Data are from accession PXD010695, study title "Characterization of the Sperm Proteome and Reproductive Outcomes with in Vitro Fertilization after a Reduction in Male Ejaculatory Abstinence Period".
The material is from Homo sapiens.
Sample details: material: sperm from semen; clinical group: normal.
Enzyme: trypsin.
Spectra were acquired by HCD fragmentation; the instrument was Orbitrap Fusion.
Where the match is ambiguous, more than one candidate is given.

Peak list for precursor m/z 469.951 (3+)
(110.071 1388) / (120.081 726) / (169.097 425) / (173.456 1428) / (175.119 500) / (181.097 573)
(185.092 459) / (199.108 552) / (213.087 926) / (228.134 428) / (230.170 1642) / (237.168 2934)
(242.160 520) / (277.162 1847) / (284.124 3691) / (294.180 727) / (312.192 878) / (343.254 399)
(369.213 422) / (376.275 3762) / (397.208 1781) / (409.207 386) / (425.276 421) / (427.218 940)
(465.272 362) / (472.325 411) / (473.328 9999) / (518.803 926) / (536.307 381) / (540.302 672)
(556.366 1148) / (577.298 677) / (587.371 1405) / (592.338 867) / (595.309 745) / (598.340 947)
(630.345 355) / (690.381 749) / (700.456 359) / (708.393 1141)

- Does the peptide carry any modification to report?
  Yes, it carries a TMT 6/10/11-plex tag on K11.

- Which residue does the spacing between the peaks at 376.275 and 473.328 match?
  They sit 97.053 apart, and that matches proline (P) (residue mass 97.053).

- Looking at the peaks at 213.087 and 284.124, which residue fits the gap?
  Difference 71.037, in line with alanine (A) (residue mass 71.037).

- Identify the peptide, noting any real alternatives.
  DPALPTLLNPK[TMT6plex] (confidence 0.99)

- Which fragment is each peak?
  - 169.097: int. PA
- 181.097: int. PT-18
- 185.092: a2
- 199.108: int. PT
- 213.087: b2
- 228.134: int. LN
- 230.170: whole tag
- 237.168: y2^2+
- 284.124: b3
- 294.180: int. LPT-18
- 312.192: int. LPT
- 369.213: a4
- 376.275: y1
- 397.208: b4
- 425.276: int. LPTL
- 473.328: y2
- 577.298: b6-18
- 587.371: y3
- 595.309: b6
- 690.381: b7-18
- 700.456: y4
- 708.393: b7

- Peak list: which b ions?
  b2, b3, b4, b6 and b7.

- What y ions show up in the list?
  y1, y2, y3 and y4.